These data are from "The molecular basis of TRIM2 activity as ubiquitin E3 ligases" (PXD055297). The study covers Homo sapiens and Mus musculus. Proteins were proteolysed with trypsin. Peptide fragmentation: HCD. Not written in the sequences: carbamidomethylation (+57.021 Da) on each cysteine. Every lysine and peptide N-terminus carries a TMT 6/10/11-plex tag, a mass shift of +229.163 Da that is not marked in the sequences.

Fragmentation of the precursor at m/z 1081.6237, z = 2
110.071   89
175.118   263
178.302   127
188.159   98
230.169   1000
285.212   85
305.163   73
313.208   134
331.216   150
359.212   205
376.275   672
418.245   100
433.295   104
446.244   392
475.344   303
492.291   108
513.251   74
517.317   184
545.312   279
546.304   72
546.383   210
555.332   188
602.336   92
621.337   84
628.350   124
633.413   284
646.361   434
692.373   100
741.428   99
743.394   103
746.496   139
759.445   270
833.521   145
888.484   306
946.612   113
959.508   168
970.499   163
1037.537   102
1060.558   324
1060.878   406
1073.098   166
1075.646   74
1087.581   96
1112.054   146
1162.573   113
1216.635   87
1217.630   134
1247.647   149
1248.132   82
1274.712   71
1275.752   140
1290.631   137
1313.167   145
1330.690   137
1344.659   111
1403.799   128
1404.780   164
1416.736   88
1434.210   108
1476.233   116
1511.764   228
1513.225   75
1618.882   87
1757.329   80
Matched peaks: 230.169: whole tag; 376.275: y1; 646.361: b4; 446.244: b2; 888.484: b6; 475.344: y2; 633.413: y4; 545.312: b3; 759.445: b5; 546.383: y3; 359.212: b1; 517.317: a3; 1073.098: parent-NH3²⁺; 331.216: a1; 833.521: y6; 746.496: y5; 1403.799: y11; 628.350: b4-H2O; 946.612: y7; 418.245: a2; 741.428: b5-H2O; 1087.581: b8; 1416.736: b11; 1216.635: b9; 1075.646: y8
Plausible peptides:
1. ESVTIEAQELSLSAVK 99%
Cleavages seen: 14 of 15; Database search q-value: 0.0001; Neutral mass: 2161.233 Da